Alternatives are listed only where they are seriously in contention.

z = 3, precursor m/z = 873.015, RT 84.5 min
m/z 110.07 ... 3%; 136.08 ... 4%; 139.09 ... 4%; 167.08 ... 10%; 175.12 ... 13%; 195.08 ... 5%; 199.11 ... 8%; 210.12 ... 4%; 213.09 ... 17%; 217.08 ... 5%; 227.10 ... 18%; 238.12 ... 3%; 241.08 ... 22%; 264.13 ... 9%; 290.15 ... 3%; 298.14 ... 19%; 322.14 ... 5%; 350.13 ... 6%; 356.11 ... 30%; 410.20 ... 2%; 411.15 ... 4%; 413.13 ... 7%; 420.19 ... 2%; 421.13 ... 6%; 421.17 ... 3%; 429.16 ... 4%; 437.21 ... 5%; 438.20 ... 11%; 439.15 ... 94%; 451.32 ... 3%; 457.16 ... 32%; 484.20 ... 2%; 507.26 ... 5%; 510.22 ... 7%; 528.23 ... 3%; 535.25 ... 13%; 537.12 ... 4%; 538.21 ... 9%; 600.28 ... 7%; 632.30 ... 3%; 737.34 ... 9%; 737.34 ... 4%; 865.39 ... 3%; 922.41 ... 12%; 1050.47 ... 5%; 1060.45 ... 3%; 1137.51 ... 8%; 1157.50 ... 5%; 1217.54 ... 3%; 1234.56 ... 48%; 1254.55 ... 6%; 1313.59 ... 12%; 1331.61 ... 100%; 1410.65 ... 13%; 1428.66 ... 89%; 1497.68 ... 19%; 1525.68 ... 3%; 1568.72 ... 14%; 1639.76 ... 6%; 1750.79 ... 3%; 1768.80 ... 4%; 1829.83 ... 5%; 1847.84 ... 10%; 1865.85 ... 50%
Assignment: (+42.01)-S(+79.97)EDTVPEAAS(+79.97)PPPSQGQHYFDR (0.99)
Measured neutral mass: 2616.023 Da
Fragment assignments: 175.12 is y1 | 290.15 is y2 | 437.21 is y3 | 600.28 is y4 | 737.34 is y5 | 865.39 is y6 | 922.41 is y7 | 1050.47 is y8 | 1137.51 is y9 | 1234.56 is y10 | 1331.61 is y11 | 1428.66 is y12 | 420.19 is y3-NH3 | 1217.54 is y10-NH3 | 1313.59 is y11-H2O | 1410.65 is y12-H2O | 1497.68 is y13-H3PO4 | 1568.72 is y14-H3PO4 | 1639.76 is y15-H3PO4 | 1768.80 is y16-H3PO4 | 1865.85 is y17-H3PO4 | 241.08 is b2-H3PO4 | 356.11 is b3-H3PO4 | 457.16 is b4-H3PO4 | 537.12 is b4-H2O | 199.11 is int. PE-CO | 217.08 is int. DT | 227.10 is int. PE | 298.14 is int. PEA | 410.20 is int. PPSQ | 507.26 is int. PPPSQ | 110.07 is immonium H | 136.08 is immonium Y

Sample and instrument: The sample under study is from Rattus norvegicus. Sample conditions: material: hippocampus; time: young adult (8 weeks old at start); extract: phosphopeptide enrichment; tmt mix: ethanol gavage and water gavage rats; fraction: 3. Proteins were proteolysed with trypsin. Instrument of acquisition: Q Exactive HF.